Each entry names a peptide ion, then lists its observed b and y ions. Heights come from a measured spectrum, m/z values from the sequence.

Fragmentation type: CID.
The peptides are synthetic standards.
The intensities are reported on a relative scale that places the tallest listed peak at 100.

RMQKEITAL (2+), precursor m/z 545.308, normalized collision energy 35
<peaks>
203.139; 9 (y2)
272.655; 1 (b4^2)
288.149; 12 (b2)
304.187; 12 (y3)
337.176; 14 (b5^2)
337.708; 3 (y6^2)
393.718; 34 (b6^2)
401.737; 3 (y7^2)
416.207; 62 (b3)
417.271; 15 (y4)
444.242; 45 (b7^2)
467.257; 5 (y8^2)
479.761; 78 (b8^2)
673.345; 48 (b5)
674.408; 20 (y6)
786.429; 100 (b6)
802.467; 2 (y7)
887.477; 17 (b7)
933.507; 3 (y8)
958.514; 5 (b8)
</peaks>

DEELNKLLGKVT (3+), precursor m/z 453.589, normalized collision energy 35
<peaks>
219.134; 3 (y2)
245.077; 25 (b2)
259.171; 12 (y5^2)
315.713; 7 (y6^2)
347.229; 7 (y3)
365.174; 19 (b6^2)
374.119; 12 (b3)
379.760; 10 (y7^2)
404.250; 100 (y4)
421.716; 53 (b7^2)
436.782; 36 (y8^2)
478.258; 46 (b8^2)
487.203; 4 (b4)
493.324; 50 (y9^2)
517.334; 88 (y5)
557.845; 97 (y10^2)
570.817; 3 (b10^2)
601.246; 10 (b5)
620.351; 29 (b11^2)
622.366; 6 (y11^2)
630.419; 14 (y6)
729.341; 25 (b6)
842.425; 25 (b7)
</peaks>

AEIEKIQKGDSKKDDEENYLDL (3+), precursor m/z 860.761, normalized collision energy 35
<peaks>
443.214; 5 (b4)
556.801; 15 (b10^2)
664.364; 15 (b12^2)
684.393; 10 (b6)
728.412; 15 (b13^2)
734.844; 20 (y12^2)
766.362; 10 (y6)
785.925; 25 (b14^2)
812.451; 30 (b7)
820.868; 10 (y14^2)
843.439; 55 (b15^2)
895.404; 5 (y7)
907.960; 10 (b16^2)
940.546; 15 (b8)
972.481; 30 (b17^2)
997.568; 35 (b9)
1005.487; 15 (y17^2)
1010.431; 10 (y8)
1029.503; 25 (b18^2)
1069.534; 15 (y18^2)
1111.035; 80 (b19^2)
1112.595; 35 (b10)
1125.458; 25 (y9)
1134.056; 10 (y19^2)
1167.577; 100 (b20^2)
1190.598; 10 (y20^2)
1225.090; 25 (b21^2)
</peaks>

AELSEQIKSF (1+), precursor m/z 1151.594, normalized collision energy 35
<peaks>
381.213; 6 (y3)
401.203; 2 (b4)
494.297; 12 (y4)
530.246; 7 (b5)
622.356; 11 (y5)
658.304; 36 (b6)
751.398; 4 (y6)
771.388; 67 (b7)
838.430; 7 (y7)
899.483; 11 (b8)
951.515; 26 (y8)
986.515; 100 (b9)
</peaks>

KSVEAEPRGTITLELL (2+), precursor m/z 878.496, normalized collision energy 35
<peaks>
444.245; 3 (b4)
515.282; 3 (b5)
588.360; 1 (y5)
635.344; 4 (b12^2)
644.325; 13 (b6)
691.886; 15 (b13^2)
756.407; 71 (b14^2)
812.949; 100 (b15^2)
814.449; 9 (y15^2)
897.479; 1 (b8)
954.500; 1 (b9)
1055.548; 2 (b10)
1112.667; 31 (y10)
1168.632; 8 (b11)
1241.710; 6 (y11)
1269.680; 3 (b12)
1312.747; 7 (y12)
1382.764; 5 (b13)
1441.790; 3 (y13)
1511.806; 3 (b14)
1540.858; 3 (y14)
1627.890; 4 (y15)
</peaks>

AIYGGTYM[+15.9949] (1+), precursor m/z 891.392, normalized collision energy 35
<peaks>
329.117; 14 (y2)
348.192; 2 (b3)
405.213; 2 (b4)
430.164; 6 (y3)
462.235; 2 (b5)
487.186; 5 (y4)
544.207; 24 (y5)
563.282; 16 (b6)
707.271; 100 (y6)
726.346; 27 (b7)
</peaks>

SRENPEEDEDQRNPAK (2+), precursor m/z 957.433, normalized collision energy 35
<peaks>
315.203; 1 (y3)
373.183; 2 (b3)
429.246; 2 (y4)
487.226; 6 (b4)
585.347; 17 (y5)
713.321; 81 (b6)
714.323; 18 (y12^2)
743.314; 4 (b12^2)
800.335; 19 (b13^2)
828.432; 6 (y7)
842.364; 16 (b7)
848.862; 2 (b14^2)
884.380; 11 (b15^2)
1072.502; 9 (y9)
1086.433; 6 (b9)
1201.460; 100 (b10)
1329.519; 1 (b11)
1427.640; 4 (y12)
1485.620; 1 (b12)
1541.683; 2 (y13)
1670.725; 2 (y14)
</peaks>

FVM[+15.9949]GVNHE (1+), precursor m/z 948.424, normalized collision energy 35
<peaks>
285.119; 2 (y2)
394.180; 2 (b3)
399.162; 27 (y3)
451.201; 2 (b4)
498.231; 3 (y4)
550.269; 7 (b5)
555.252; 14 (y5)
664.312; 14 (b6)
702.288; 48 (y6)
801.356; 100 (y7)
</peaks>